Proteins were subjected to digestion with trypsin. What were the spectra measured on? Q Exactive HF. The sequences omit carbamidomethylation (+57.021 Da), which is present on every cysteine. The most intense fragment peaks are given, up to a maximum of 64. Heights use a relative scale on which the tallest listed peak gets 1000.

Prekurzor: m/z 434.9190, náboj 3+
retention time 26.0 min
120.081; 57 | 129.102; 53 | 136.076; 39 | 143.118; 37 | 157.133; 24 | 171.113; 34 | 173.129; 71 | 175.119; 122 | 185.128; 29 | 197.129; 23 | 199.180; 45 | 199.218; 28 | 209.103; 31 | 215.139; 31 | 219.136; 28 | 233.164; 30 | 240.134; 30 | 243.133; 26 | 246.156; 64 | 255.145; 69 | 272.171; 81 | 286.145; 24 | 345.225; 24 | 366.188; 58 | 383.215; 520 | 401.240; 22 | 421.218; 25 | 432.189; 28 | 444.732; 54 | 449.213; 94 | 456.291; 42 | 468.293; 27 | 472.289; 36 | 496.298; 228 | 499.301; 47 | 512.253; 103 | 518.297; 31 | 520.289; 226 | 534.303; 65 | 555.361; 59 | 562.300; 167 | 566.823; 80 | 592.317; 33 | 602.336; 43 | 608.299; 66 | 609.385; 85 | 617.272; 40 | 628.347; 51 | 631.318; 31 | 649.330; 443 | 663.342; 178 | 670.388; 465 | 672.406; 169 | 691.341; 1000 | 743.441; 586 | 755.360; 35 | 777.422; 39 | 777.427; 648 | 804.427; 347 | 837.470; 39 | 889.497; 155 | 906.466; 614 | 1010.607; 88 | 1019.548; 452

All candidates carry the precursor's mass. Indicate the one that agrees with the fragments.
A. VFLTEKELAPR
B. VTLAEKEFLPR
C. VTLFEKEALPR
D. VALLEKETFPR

The answer is D, VALLEKETFPR. Matches among the b and y ions: 4 for A, 3 for B, 4 for C and 10 for D.

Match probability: 99%
Annotation: 777.427 (y6), 906.466 (y7), 1019.548 (y8), 649.330 (y5), 520.289 (y4), 175.119 (y1), 272.171 (y2), 566.823 (y9++), 255.145 (y2-NH3), 120.081 (Imm-F), 444.732 (y7-H2O++), 602.336 (y10++), 143.118 (a2), 171.113 (b2), 631.318 (y5-H2O)